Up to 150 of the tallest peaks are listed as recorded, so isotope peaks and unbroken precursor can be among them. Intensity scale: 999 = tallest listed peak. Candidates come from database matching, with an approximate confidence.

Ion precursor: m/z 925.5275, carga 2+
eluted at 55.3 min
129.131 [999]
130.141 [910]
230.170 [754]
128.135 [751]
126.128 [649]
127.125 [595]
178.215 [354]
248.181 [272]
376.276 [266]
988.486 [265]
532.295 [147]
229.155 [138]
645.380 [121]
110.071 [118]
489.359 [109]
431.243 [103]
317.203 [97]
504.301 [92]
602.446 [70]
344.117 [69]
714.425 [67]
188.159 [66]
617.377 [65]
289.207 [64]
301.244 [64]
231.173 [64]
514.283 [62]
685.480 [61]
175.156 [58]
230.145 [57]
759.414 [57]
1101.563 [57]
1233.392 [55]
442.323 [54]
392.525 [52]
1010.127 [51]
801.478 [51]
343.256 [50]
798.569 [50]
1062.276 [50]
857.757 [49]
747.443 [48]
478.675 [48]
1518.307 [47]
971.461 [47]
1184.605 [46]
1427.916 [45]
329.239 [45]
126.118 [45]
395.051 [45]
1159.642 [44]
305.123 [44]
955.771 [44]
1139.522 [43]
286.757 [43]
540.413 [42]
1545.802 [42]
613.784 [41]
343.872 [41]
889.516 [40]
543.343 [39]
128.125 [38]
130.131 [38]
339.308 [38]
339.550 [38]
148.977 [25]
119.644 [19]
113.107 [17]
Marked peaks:
376.276  y1
489.359  y2
602.446  y3
317.203  b1
431.243  b2
532.295  b3
645.380  b4
759.414  b5
988.486  b7
1101.563  b8
685.480  y4-CH4SO
798.569  y5-CH4SO
514.283  b3-H2O
971.461  b7-NH3
1184.605  b9-CH4SO
289.207  a1
504.301  a3
617.377  a4
344.117  internal NND
230.170  whole tag
126.118  reporter
126.128  reporter
127.125  reporter
128.125  reporter
128.135  reporter
129.131  reporter
130.131  reporter
130.141  reporter
231.173  whole tag isotope
Rank 1: [TMT6plex]-SNTLNNDIM[Oxidation]LIK[TMT6plex] (near certain)
Modified residues: a TMT 6/10/11-plex tag on the N-terminus, oxidation on M9 and a TMT 6/10/11-plex tag on K12
Monoisotopic mass: 1849.0385 Da
Matched intensity: 73%
Backbone bonds with an ion: 10 of 11
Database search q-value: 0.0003
Measured neutral mass: 1849.040 Da
Cleavage: one end was not made by the enzyme
Order taken from the database: N6-D7

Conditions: Source species: Mus musculus. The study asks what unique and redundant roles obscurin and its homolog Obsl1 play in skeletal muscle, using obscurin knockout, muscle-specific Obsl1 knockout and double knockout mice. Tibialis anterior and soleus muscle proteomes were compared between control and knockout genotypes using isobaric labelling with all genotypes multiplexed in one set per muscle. The sample: run type: fraction series; material: soleus muscle. Digestion protease: trypsin. Data were collected with HCD fragmentation on LTQ Orbitrap Elite.